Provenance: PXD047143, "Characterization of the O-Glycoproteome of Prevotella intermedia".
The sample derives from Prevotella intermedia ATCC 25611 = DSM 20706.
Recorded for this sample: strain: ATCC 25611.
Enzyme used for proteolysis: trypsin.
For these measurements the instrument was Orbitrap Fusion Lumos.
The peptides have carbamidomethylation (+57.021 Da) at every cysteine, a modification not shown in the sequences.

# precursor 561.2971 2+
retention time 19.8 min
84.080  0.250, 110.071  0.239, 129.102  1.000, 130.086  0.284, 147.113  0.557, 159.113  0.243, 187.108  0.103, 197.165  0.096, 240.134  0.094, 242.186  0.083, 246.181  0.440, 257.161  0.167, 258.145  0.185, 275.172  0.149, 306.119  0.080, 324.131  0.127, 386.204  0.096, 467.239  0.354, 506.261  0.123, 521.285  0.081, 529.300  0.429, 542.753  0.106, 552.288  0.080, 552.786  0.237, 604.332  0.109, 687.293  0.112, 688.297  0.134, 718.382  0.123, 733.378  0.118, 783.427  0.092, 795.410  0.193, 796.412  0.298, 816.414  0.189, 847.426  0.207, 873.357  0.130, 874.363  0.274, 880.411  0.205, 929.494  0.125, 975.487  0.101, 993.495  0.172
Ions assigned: 147.11 = y1, 275.17 = y2, 604.33 = y5, 733.38 = y6, 880.41 = y7, 993.50 = y8, 242.19 = b2, 718.38 = b6, 847.43 = b7, 975.49 = b8, 129.10 = y1-18, 130.09 = y1-17, 257.16 = y2-18, 258.15 = y2-17, 386.20 = y3-18, 816.41 = y7-64, 929.49 = y8-64, 783.43 = b7-64, 529.30 = prec-64^2, 552.29 = prec-18^2, 552.79 = prec-17^2, 84.08 = Imm-K-17
Top hit: KIM(ox)Q(deam)SLEQK, probability 0.99
PTMs: oxidation on M3 and deamidation on Q4
Theoretical neutral mass: 1120.5798 Da
Mass error: -0.1 ppm
Bonds covered: 7 of 8
Residues whose order the peaks leave open: S5-L6